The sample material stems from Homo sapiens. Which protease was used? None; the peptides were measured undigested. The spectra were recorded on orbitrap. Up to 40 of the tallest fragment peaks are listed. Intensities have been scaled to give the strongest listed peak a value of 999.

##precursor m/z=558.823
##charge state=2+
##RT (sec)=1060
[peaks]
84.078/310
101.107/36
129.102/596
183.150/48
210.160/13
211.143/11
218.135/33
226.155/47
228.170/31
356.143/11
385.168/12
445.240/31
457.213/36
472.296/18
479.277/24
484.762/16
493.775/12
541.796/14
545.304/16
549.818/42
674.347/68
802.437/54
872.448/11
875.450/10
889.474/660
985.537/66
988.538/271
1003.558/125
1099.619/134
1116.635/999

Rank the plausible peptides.
#1 KVSKERQEL (secure, 99%)

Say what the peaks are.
[(101.107, "a1"), (210.160, "b2-H2O"), (211.143, "b2-NH3"), (228.170, "b2"), (445.240, "y7^2+"), (484.762, "b8-NH3^2+"), (545.304, "y4"), (549.818, "parent-H2O^2+"), (674.347, "y5"), (802.437, "y6"), (872.448, "y7-NH3"), (889.474, "y7"), (985.537, "b8"), (988.538, "y8"), (1116.635, "parent")]

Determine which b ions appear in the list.
b2 and b8.

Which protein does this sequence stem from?
Probable helicase senataxin (SETX, Q7Z333), residues 2118 to 2126.

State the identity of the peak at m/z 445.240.
m/z 445.240 corresponds to y7^2+, i.e. the last 7 residues (SKERQEL), charge 2+.